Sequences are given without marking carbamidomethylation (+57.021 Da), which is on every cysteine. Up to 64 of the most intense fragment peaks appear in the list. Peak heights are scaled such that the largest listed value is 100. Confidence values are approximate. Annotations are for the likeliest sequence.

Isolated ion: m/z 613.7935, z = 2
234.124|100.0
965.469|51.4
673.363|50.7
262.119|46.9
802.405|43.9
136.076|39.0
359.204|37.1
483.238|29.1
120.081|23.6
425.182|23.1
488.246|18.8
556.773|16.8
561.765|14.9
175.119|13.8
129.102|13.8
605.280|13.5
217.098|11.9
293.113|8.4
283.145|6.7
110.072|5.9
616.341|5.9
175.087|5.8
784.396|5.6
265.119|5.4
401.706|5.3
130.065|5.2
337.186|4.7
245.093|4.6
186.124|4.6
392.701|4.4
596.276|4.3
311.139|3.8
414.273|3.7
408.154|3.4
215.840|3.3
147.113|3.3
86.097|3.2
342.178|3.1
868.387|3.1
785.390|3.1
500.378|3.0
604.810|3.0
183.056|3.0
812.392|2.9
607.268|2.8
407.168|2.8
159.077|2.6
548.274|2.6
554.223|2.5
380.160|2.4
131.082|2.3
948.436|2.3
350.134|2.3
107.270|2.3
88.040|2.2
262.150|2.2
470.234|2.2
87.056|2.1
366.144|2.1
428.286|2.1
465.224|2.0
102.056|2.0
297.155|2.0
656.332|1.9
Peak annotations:
175.119	y1
262.150	y2
359.204	y3
488.246	y4
616.341	y5
673.363	y6
337.186	y6 2+
802.405	y7
401.706	y7 2+
965.469	y8
483.238	y8 2+
556.773	y9 2+
262.119	b2
425.182	b3
554.223	b4
868.387	b7
342.178	y3-NH3
470.234	y4-H2O
656.332	y6-NH3
784.396	y7-H2O
392.701	y7-H2O 2+
948.436	y8-NH3
245.093	b2-NH3
407.168	b3-H2O
408.154	b3-NH3
87.056	a1
234.124	a2
605.280	precursor-NH3 2+
186.124	internal-GK
265.119	internal-YE-CO
283.145	internal-FY-CO
293.113	internal-YE
311.139	internal-FY
350.134	internal-YEG
102.056	immonium E
120.081	immonium F
136.076	immonium Y
Best candidate: NFYEGKEPSR (near certain, 99%)
Calculated mass: 1225.5728 Da; Precursor mass error: -0.2 ppm; Share of listed intensity explained: 84%; Backbone bonds with an ion: 9 of 9; Protein match: Molecular chaperones GRP78/BiP/KAR2, HSP70 superfamily (HSP, D7FQC8); Neutral mass: 1225.572 Da; Residues whose order the peaks leave open: none

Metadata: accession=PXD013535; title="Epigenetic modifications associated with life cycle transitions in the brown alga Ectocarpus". Material from Ectocarpus siliculosus was analysed. The sample: strain: Ec32; material: histones from isolated nuclei; extract: acid-extracted histones, SDS-PAGE gel band, protease digest. The sample was digested using trypsin. Peptides were fragmented with HCD and the spectra were recorded on Q Exactive HF-X.